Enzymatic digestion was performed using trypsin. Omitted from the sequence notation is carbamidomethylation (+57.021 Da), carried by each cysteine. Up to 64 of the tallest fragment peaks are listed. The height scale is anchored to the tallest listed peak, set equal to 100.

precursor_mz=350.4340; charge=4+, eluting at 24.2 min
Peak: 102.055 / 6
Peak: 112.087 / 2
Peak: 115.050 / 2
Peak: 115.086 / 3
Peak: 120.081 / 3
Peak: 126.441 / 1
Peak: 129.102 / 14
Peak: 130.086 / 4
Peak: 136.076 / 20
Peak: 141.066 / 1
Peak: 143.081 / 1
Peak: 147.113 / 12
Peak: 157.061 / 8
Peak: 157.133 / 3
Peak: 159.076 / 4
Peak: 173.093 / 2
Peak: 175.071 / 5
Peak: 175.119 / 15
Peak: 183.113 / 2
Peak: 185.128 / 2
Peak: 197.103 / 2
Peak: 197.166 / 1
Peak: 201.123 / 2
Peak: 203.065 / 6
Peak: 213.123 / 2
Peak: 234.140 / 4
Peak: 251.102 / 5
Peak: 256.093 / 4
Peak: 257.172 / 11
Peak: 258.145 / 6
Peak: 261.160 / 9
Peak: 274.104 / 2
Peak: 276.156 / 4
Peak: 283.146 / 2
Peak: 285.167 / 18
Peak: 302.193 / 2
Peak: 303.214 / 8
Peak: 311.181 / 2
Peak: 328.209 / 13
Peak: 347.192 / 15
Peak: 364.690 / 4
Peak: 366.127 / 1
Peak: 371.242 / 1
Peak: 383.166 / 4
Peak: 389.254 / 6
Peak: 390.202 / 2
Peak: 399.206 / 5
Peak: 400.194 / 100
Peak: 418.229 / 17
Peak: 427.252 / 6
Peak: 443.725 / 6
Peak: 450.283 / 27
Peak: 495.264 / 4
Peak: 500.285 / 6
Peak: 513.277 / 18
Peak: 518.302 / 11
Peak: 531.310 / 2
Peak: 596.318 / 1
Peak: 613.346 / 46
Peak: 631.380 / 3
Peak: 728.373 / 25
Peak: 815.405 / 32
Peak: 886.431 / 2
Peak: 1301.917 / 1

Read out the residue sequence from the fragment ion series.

Neutral precursor mass: 1397.707 Da, from m/z 350.4340 at charge 4+.

y series read C-terminus first; origin at water plus a proton (19.018):
y1 175.119: +156.101 = R
y2 303.214: +128.095 = K
y3 450.283: +147.069 = F
y4 613.346: +163.063 = Y
y5 728.373: +115.027 = D
y6 815.405: +87.032 = S
What is left from the last y ion to MH+: 583.31 = unidentified residues

b-ion ladder, read starting at the N-terminus, from a single proton (1.007):
b? 285.167: +284.160 = possibly Q + R (order not shown)
b? 400.194: +115.027 = D
b? 513.277: +113.083 = L/I

b 513.277 plus y 815.405 differs from the neutral mass plus two protons by 71.04 = A

The steps fix <gap 284.160>DLASDYFKR, where a mass stands for residues that they leave open. Any L could be I.

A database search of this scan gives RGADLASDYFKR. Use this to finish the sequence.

- RGA: calculated 284.160, observed 284.160
The peptide's calculated mass is 1397.705 Da.

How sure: very strong
Ions assigned:
b4: 400.19
y4: 613.35
y6: 815.41
y3: 450.28
y5: 728.37
imm. Y: 136.08
b3: 285.17
b5: 513.28
y1: 175.12
a3: 257.17
y2: 303.21
int(SD): 203.07
y7^2+: 443.73
int(SD-28): 175.07
y6-18^2+: 399.21
int(ASD-18): 256.09
b4-17: 383.17
b5-18: 495.26
y5^2+: 364.69
int(AS): 159.08
imm. F: 120.08
int(LA-28): 157.13
b2-17: 197.10
imm. R-17: 112.09
int(ASD): 274.10
int(LA): 185.13
int(AS-18): 141.07
y4-17: 596.32